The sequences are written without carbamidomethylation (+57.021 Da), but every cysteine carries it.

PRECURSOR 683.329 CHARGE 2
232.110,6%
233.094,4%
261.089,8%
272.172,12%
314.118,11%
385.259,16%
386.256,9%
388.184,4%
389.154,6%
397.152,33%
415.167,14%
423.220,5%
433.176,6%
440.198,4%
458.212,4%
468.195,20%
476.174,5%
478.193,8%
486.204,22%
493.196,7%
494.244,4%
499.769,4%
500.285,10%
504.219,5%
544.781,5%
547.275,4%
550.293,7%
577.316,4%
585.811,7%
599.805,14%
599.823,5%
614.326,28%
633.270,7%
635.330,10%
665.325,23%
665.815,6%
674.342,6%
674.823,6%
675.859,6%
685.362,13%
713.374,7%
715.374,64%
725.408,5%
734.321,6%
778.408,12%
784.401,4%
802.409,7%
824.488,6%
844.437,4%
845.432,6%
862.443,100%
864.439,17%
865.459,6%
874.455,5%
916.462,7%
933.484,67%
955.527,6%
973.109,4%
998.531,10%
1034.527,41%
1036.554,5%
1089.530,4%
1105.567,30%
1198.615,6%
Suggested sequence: EMATAFTNDIPR
Posterior probability: 0.99
Not ruled out: -
Chemical formula: C58H92N16O20S; Intensity explained: 58%; Bond coverage: 9 of 11; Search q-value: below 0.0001; Neutral mass: 1364.643 Da
Assignments: y7 at 862.44; y8 at 933.48; y6 at 715.37; y9 at 1034.53; y10 at 1105.57; y5 at 614.33; b5-H2O at 486.20; y3 at 385.26; b4-H2O at 415.17; y2 at 272.17; b3-H2O at 314.12; y4 at 500.29; FTND internal at 478.19; b2 at 261.09; b6-H2O at 633.27; y8-NH3 at 916.46; b4 at 433.18; b7-H2O at 734.32; b5 at 504.22; a2 at 233.09; y7-H2O at 844.44

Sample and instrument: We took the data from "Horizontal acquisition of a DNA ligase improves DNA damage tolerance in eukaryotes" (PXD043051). Sample from Adineta vaga. Experimental condition: material: whole animal soluble protein extract. Enzymatic digestion was performed using trypsin. The experiment used timsTOF Pro as its mass spectrometer.